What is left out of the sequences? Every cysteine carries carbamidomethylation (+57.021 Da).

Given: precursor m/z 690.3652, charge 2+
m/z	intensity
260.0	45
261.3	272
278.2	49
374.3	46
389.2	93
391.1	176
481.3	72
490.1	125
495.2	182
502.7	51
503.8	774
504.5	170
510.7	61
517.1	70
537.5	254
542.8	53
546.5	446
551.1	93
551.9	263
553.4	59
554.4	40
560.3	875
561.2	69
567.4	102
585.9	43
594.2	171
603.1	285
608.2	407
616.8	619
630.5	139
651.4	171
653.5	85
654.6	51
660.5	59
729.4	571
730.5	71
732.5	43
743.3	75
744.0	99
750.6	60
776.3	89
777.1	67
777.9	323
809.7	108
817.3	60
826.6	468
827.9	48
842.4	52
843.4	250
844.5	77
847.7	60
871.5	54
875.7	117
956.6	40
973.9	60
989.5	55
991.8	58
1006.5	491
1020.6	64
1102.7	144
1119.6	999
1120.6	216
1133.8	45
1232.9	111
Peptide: CVEKIVNYLLE (near certain, 99%)
Calculated monoisotopic mass: 1378.7166 Da; Precursor mass error: -0.6 ppm; Matched intensity: 53%; Bond coverage: 7 of 10; Protein's organism: Schizosaccharomyces pombe; Neutral mass: 1378.716 Da; Stretches of unproven order: C1-V2, K4-V6
Fragment ions:
y2: 261.3
y3: 374.3
y4: 537.5
y5: 651.4
y9: 1120.6
b2: 260.0
b3: 389.2
b6: 729.4
b7: 843.4
b8: 1006.5
b8^2: 503.8
b9: 1119.6
b9^2: 560.3
b10^2: 616.8
y6-H2O: 732.5
b8-NH3: 989.5
y9-H2O or b9-NH3: 1102.7
b6 M+1: 730.5
b7 M+1: 844.5

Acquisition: The sample material stems from Schizosaccharomyces pombe OY26. Sample details: strain: oy26; material: whole cell lysate; extract: in-gel digest with GluC. The digest was prepared with Glu-C. Instrument: LTQ Orbitrap Elite, CID. MS2 resolution: low (0.5 m/z tolerance).